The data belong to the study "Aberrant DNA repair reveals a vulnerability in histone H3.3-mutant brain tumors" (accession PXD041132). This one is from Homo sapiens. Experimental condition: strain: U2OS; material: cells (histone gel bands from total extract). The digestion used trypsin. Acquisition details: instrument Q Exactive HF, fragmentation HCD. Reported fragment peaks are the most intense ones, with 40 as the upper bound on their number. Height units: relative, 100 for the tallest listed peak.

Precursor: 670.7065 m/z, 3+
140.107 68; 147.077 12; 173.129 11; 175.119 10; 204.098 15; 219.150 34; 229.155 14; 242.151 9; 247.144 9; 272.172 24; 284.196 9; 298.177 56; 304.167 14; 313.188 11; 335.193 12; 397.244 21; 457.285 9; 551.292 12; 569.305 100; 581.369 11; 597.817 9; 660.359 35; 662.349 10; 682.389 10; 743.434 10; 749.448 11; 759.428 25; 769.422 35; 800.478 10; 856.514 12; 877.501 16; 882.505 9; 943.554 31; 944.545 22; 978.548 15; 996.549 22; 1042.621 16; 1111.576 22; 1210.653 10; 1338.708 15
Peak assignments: 219.150 [a2]; 242.151 [K(+56.03)G internal]; 247.144 [b2]; 298.177 [SIP internal]; 304.167 [b3]; 313.188 [K(+56.03)GA internal]; 335.193 [y3]; 551.292 [y5-H2O]; 569.305 [y5]; 682.389 [y6]; 769.422 [y7]; 882.505 [y8]; 978.548 [y10-H2O]; 996.549 [y10]; 1111.576 [y11]; 1210.653 [y12]; 1338.708 [y14]
Possible identities:
1. VFGALK(+56.03)GAVDGGLSIPHSTK - 0.85
2. something else - 0.15
Modified residues: propionylation on K6; Error: +1.5 ppm; Matched intensity: 49%; Cleavages seen: 11 of 19; Source protein: Large ribosomal subunit protein uL18 (RPL5, P46777); Protein positions: 159-178; Protein's organism: Homo sapiens; Neutral mass: 2009.098 Da; Order taken from the database: V1-F2, A4-K6, G7-A8, P16-H17, S18-K20